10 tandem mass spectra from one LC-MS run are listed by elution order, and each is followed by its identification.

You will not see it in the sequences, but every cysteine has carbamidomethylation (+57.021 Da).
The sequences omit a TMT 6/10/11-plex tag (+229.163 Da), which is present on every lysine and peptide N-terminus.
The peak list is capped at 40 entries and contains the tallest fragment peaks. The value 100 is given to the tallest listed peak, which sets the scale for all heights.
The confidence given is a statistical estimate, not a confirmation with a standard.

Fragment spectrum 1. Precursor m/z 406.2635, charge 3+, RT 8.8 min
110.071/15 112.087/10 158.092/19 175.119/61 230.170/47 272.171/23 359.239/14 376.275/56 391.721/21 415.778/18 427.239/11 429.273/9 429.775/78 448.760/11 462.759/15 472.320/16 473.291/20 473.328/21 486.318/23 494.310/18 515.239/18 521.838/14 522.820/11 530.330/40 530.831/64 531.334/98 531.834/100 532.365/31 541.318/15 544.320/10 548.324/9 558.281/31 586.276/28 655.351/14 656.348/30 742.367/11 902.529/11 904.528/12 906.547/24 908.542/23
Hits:
#1 AKAEIAR: 90%
Mass error: -1.5 ppm
Share of listed intensity explained: 24%
Fragment assignments:
110.071/15 [?] 112.087/10 [imm R-NH3] 158.092/19 [y_1-NH3+] 175.119/61 [y_1+] 230.170/47 [tag ion] 272.171/23 [?] 359.239/14 [y_3+] 376.275/56 [?] 391.721/21 [?] 415.778/18 [?] 427.239/11 [?] 429.273/9 [?] 429.775/78 [b_4++] 448.760/11 [?] 462.759/15 [?] 472.320/16 [?] 473.291/20 [?] 473.328/21 [?] 486.318/23 [b_5++] 494.310/18 [?] 515.239/18 [?] 521.838/14 [b_6++] 522.820/11 [?] 530.330/40 [?] 530.831/64 [?] 531.334/98 [?] 531.834/100 [?] 532.365/31 [?] 541.318/15 [?] 544.320/10 [?] 548.324/9 [?] 558.281/31 [?] 586.276/28 [?] 655.351/14 [?] 656.348/30 [?] 742.367/11 [?] 902.529/11 [?] 904.528/12 [?] 906.547/24 [?] 908.542/23 [?]

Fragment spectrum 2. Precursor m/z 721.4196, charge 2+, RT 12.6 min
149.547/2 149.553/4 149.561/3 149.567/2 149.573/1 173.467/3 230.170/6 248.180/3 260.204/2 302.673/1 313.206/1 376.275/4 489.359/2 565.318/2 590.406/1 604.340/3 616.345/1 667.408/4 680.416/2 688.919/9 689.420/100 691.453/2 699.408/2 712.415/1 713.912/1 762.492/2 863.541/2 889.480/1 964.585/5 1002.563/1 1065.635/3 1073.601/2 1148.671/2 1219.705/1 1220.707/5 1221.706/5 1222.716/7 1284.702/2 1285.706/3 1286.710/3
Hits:
#1 M[Oxidation]TTTATTLK: 90%
Mass error: -1.2 ppm
Share of listed intensity explained: 64%
Fragment assignments:
149.547/2 [?] 149.553/4 [?] 149.561/3 [?] 149.567/2 [?] 149.573/1 [?] 173.467/3 [?] 230.170/6 [tag ion] 248.180/3 [?] 260.204/2 [?] 302.673/1 [?] 313.206/1 [?] 376.275/4 [y_1+] 489.359/2 [y_2+] 565.318/2 [?] 590.406/1 [y_3+] 604.340/3 [?] 616.345/1 [b_4-CH4SO+] 667.408/4 [?] 680.416/2 [?] 688.919/9 [?] 689.420/100 [parent-CH4SO++] 691.453/2 [y_4+] 699.408/2 [?] 712.415/1 [parent-H2O++] 713.912/1 [?] 762.492/2 [y_5+] 863.541/2 [y_6+] 889.480/1 [b_7-CH4SO+] 964.585/5 [y_7+] 1002.563/1 [b_8-CH4SO+] 1065.635/3 [y_8+] 1073.601/2 [?] 1148.671/2 [?] 1219.705/1 [?] 1220.707/5 [?] 1221.706/5 [?] 1222.716/7 [?] 1284.702/2 [?] 1285.706/3 [?] 1286.710/3 [?]

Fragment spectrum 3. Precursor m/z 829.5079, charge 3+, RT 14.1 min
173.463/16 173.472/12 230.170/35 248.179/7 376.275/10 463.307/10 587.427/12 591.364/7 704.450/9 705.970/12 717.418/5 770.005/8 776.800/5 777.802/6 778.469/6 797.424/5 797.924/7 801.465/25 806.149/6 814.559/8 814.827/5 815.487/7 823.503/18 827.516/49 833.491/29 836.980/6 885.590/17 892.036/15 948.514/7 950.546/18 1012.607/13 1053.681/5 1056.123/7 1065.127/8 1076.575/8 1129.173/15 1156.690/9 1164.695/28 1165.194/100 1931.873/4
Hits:
#1 KGGLAPAKQDELQSK: 99%
Mass error: -0.8 ppm
Share of listed intensity explained: 59%
Fragment assignments:
173.463/16 [?] 173.472/12 [?] 230.170/35 [tag ion] 248.179/7 [?] 376.275/10 [y_1+] 463.307/10 [y_2+] 587.427/12 [b_1+] 591.364/7 [y_3+] 704.450/9 [y_4+] 705.970/12 [b_8++] 717.418/5 [y_8++] 770.005/8 [b_9++] 776.800/5 [?] 777.802/6 [?] 778.469/6 [?] 797.424/5 [?] 797.924/7 [?] 801.465/25 [y_10++] 806.149/6 [?] 814.559/8 [b_4+] 814.827/5 [?] 815.487/7 [y_5-H2O+] 823.503/18 [parent-H2O+++] 827.516/49 [b_10++] 833.491/29 [y_5+] 836.980/6 [y_11++] 885.590/17 [b_5+] 892.036/15 [b_11++] 948.514/7 [y_6+] 950.546/18 [y_14++] 1012.607/13 [b_13++] 1053.681/5 [b_7+] 1056.123/7 [b_14++] 1065.127/8 [?] 1076.575/8 [y_7+] 1129.173/15 [?] 1156.690/9 [?] 1164.695/28 [?] 1165.194/100 [?] 1931.873/4 [?]

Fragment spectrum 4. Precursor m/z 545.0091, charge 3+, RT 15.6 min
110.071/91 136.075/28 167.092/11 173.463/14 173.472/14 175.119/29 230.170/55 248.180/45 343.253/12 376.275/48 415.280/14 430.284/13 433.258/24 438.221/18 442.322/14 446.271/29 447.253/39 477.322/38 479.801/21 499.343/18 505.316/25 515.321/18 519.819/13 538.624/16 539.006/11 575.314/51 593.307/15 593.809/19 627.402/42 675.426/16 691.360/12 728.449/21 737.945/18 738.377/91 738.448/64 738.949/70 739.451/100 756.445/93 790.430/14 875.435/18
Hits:
#1 KLEEAVEK: 90%
Mass error: -0.7 ppm
Share of listed intensity explained: 16%
Fragment assignments:
110.071/91 [?] 136.075/28 [?] 167.092/11 [?] 173.463/14 [?] 173.472/14 [?] 175.119/29 [?] 230.170/55 [tag ion] 248.180/45 [?] 343.253/12 [?] 376.275/48 [y_1+] 415.280/14 [b_3++] 430.284/13 [?] 433.258/24 [?] 438.221/18 [?] 442.322/14 [?] 446.271/29 [?] 447.253/39 [?] 477.322/38 [?] 479.801/21 [b_4++] 499.343/18 [?] 505.316/25 [y_2+] 515.321/18 [b_5++] 519.819/13 [?] 538.624/16 [?] 539.006/11 [parent-H2O+++] 575.314/51 [?] 593.307/15 [?] 593.809/19 [?] 627.402/42 [?] 675.426/16 [y_4+] 691.360/12 [?] 728.449/21 [?] 737.945/18 [?] 738.377/91 [?] 738.448/64 [?] 738.949/70 [?] 739.451/100 [?] 756.445/93 [?] 790.430/14 [?] 875.435/18 [?]

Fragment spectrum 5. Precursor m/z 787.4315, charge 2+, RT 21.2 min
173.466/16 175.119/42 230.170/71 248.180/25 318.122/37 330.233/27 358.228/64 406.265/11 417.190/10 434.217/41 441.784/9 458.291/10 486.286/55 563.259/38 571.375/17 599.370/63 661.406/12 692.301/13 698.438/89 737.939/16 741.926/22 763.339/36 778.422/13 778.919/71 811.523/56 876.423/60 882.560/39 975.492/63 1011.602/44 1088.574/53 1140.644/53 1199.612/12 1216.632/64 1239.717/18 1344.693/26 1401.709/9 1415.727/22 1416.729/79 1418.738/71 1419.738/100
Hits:
#1 QQLVLAEEVCR: 99%
Mass error: -0.8 ppm
Share of listed intensity explained: 73%
Fragment assignments:
173.466/16 [?] 175.119/42 [y_1+] 230.170/71 [tag ion] 248.180/25 [?] 318.122/37 [y_2-NH3+] 330.233/27 [a_1+] 358.228/64 [b_1+] 406.265/11 [?] 417.190/10 [y_3-NH3+] 434.217/41 [y_3+] 441.784/9 [?] 458.291/10 [a_2+] 486.286/55 [b_2+] 563.259/38 [y_4+] 571.375/17 [a_3+] 599.370/63 [b_3+] 661.406/12 [?] 692.301/13 [y_5+] 698.438/89 [b_4+] 737.939/16 [?] 741.926/22 [?] 763.339/36 [y_6+] 778.422/13 [parent-H2O++] 778.919/71 [parent-NH3++] 811.523/56 [b_5+] 876.423/60 [y_7+] 882.560/39 [b_6+] 975.492/63 [y_8+] 1011.602/44 [b_7+] 1088.574/53 [y_9+] 1140.644/53 [b_8+] 1199.612/12 [y_10-NH3+] 1216.632/64 [y_10+] 1239.717/18 [b_9+] 1344.693/26 [?] 1401.709/9 [?] 1415.727/22 [?] 1416.729/79 [?] 1418.738/71 [?] 1419.738/100 [?]

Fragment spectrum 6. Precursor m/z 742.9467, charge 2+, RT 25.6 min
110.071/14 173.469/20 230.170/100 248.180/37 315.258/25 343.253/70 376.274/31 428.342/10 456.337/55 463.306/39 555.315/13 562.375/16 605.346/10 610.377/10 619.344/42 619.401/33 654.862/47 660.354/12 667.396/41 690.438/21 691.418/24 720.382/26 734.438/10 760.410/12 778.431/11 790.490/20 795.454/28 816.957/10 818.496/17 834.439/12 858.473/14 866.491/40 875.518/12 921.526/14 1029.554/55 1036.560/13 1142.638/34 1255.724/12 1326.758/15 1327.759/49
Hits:
#1 LIYAQGFSK: 99%
Mass error: -1.1 ppm
Share of listed intensity explained: 60%
Fragment assignments:
110.071/14 [?] 173.469/20 [?] 230.170/100 [tag ion] 248.180/37 [?] 315.258/25 [a_1+] 343.253/70 [b_1+] 376.274/31 [y_1+] 428.342/10 [a_2+] 456.337/55 [b_2+] 463.306/39 [y_2+] 555.315/13 [?] 562.375/16 [?] 605.346/10 [?] 610.377/10 [y_3+] 619.344/42 [?] 619.401/33 [b_3+] 654.862/47 [?] 660.354/12 [?] 667.396/41 [y_4+] 690.438/21 [b_4+] 691.418/24 [?] 720.382/26 [?] 734.438/10 [parent-NH3++] 760.410/12 [?] 778.431/11 [y_5-NH3+] 790.490/20 [?] 795.454/28 [y_5+] 816.957/10 [?] 818.496/17 [b_5+] 834.439/12 [?] 858.473/14 [?] 866.491/40 [y_6+] 875.518/12 [b_6+] 921.526/14 [?] 1029.554/55 [y_7+] 1036.560/13 [?] 1142.638/34 [y_8+] 1255.724/12 [?] 1326.758/15 [?] 1327.759/49 [?]

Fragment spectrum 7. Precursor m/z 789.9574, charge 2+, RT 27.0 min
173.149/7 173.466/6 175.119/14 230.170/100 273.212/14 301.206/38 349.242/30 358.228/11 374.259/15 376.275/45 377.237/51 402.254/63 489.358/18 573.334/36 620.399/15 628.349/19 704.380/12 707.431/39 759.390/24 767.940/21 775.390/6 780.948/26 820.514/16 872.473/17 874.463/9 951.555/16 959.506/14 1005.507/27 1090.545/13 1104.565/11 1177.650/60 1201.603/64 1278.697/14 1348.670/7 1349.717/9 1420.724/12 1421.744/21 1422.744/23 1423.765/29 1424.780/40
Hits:
#1 ATPEMISMIK: 90%
Mass error: +4.8 ppm
Share of listed intensity explained: 56%
Fragment assignments:
173.149/7 [?] 173.466/6 [?] 175.119/14 [?] 230.170/100 [tag ion] 273.212/14 [a_1+] 301.206/38 [b_1+] 349.242/30 [?] 358.228/11 [?] 374.259/15 [a_2+] 376.275/45 [y_1+] 377.237/51 [?] 402.254/63 [b_2+] 489.358/18 [y_2+] 573.334/36 [?] 620.399/15 [y_3+] 628.349/19 [b_4+] 704.380/12 [?] 707.431/39 [y_4+] 759.390/24 [b_5+] 767.940/21 [?] 775.390/6 [?] 780.948/26 [parent-H2O++] 820.514/16 [y_5+] 872.473/17 [b_6+] 874.463/9 [?] 951.555/16 [y_6+] 959.506/14 [b_7+] 1005.507/27 [?] 1090.545/13 [b_8+] 1104.565/11 [?] 1177.650/60 [y_8+] 1201.603/64 [?] 1278.697/14 [y_9+] 1348.670/7 [?] 1349.717/9 [?] 1420.724/12 [?] 1421.744/21 [?] 1422.744/23 [?] 1423.765/29 [?] 1424.780/40 [?]

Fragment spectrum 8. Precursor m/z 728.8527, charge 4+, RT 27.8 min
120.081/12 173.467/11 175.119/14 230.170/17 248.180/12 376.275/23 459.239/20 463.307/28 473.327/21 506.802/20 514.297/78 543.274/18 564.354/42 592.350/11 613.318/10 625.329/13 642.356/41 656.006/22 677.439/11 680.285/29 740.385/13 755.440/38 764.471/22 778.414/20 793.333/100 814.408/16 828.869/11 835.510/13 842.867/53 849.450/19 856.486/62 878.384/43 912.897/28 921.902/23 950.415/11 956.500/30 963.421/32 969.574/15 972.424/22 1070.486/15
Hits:
#1 DFFECCRDPEVASTLTLQPIER: 90%
Mass error: -7.9 ppm
Share of listed intensity explained: 61%
Fragment assignments:
120.081/12 [imm F] 173.467/11 [?] 175.119/14 [y_1+] 230.170/17 [tag ion] 248.180/12 [?] 376.275/23 [?] 459.239/20 [?] 463.307/28 [?] 473.327/21 [?] 506.802/20 [?] 514.297/78 [y_4+] 543.274/18 [?] 564.354/42 [?] 592.350/11 [?] 613.318/10 [?] 625.329/13 [y_5-NH3+] 642.356/41 [y_5+] 656.006/22 [?] 677.439/11 [?] 680.285/29 [b_8++] 740.385/13 [?] 755.440/38 [y_6+] 764.471/22 [?] 778.414/20 [?] 793.333/100 [b_10++] 814.408/16 [?] 828.869/11 [?] 835.510/13 [?] 842.867/53 [b_11++] 849.450/19 [?] 856.486/62 [y_7+] 878.384/43 [b_12++] 912.897/28 [b_13-H2O++] 921.902/23 [b_13++] 950.415/11 [?] 956.500/30 [?] 963.421/32 [b_14-H2O++] 969.574/15 [y_8+] 972.424/22 [b_14++] 1070.486/15 [b_16-H2O++]

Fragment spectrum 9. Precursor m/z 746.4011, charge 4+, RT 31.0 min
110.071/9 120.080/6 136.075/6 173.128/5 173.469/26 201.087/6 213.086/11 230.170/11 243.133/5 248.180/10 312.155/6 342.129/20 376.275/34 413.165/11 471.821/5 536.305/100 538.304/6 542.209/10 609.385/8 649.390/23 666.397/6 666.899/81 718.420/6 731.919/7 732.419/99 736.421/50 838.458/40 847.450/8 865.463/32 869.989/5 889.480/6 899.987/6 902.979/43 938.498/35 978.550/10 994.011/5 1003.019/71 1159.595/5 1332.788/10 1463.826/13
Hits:
#1 KLLEFQDMPDEAEIESLCK: 99%
Mass error: +1.8 ppm
Share of listed intensity explained: 87%
Fragment assignments:
110.071/9 [?] 120.080/6 [imm F] 136.075/6 [?] 173.128/5 [?] 173.469/26 [?] 201.087/6 [int EA] 213.086/11 [int PD] 230.170/11 [tag ion] 243.133/5 [int LE] 248.180/10 [?] 312.155/6 [?] 342.129/20 [int PDE] 376.275/34 [y_1+] 413.165/11 [int PDEA] 471.821/5 [b_4++] 536.305/100 [y_2+] 538.304/6 [?] 542.209/10 [int PDEAE] 609.385/8 [b_6++] 649.390/23 [y_3+] 666.397/6 [?] 666.899/81 [b_7++] 718.420/6 [?] 731.919/7 [?] 732.419/99 [b_8++] 736.421/50 [y_4+] 838.458/40 [b_10++] 847.450/8 [y_5-H2O+] 865.463/32 [y_5+] 869.989/5 [?] 889.480/6 [?] 899.987/6 [?] 902.979/43 [b_11++] 938.498/35 [b_12++] 978.550/10 [y_6+] 994.011/5 [b_13-H2O++] 1003.019/71 [b_13++] 1159.595/5 [?] 1332.788/10 [b_7+] 1463.826/13 [b_8+]

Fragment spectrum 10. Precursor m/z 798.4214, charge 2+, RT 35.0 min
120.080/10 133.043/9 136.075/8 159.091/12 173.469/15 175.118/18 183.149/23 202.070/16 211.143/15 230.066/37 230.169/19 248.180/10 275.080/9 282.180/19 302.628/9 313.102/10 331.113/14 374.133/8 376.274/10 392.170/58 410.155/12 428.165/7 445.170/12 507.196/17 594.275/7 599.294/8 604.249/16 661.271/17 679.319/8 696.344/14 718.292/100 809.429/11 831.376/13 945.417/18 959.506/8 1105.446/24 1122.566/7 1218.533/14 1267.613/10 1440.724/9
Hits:
#1 VLECVEYWLR: 90%
Mass error: -6.1 ppm
Share of listed intensity explained: 14%
Fragment assignments:
120.080/10 [?] 133.043/9 [imm C(cam)] 136.075/8 [imm Y] 159.091/12 [imm W] 173.469/15 [?] 175.118/18 [y_1+] 183.149/23 [?] 202.070/16 [?] 211.143/15 [?] 230.066/37 [?] 230.169/19 [tag ion] 248.180/10 [?] 275.080/9 [?] 282.180/19 [?] 302.628/9 [?] 313.102/10 [?] 331.113/14 [?] 374.133/8 [?] 376.274/10 [?] 392.170/58 [?] 410.155/12 [?] 428.165/7 [?] 445.170/12 [?] 507.196/17 [?] 594.275/7 [?] 599.294/8 [?] 604.249/16 [?] 661.271/17 [?] 679.319/8 [?] 696.344/14 [?] 718.292/100 [?] 809.429/11 [?] 831.376/13 [?] 945.417/18 [?] 959.506/8 [b_6+] 1105.446/24 [?] 1122.566/7 [b_7+] 1218.533/14 [?] 1267.613/10 [y_9+] 1440.724/9 [?]

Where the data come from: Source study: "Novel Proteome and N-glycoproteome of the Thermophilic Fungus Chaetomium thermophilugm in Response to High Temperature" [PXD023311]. The biological material was derived from Thermochaetoides thermophila. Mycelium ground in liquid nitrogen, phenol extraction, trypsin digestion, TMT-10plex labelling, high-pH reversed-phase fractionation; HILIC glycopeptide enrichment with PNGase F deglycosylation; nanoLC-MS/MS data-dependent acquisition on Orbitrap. Conditions of this sample: strain: CGMCC 3.17990; material: mycelium; medium: CCM medium; time: 3 days growth; temperature: 30, 50 and 55 °C mixed in one TMT set; fraction: 13. For digestion, trypsin was used. Run on Q Exactive Plus, fragmented with HCD.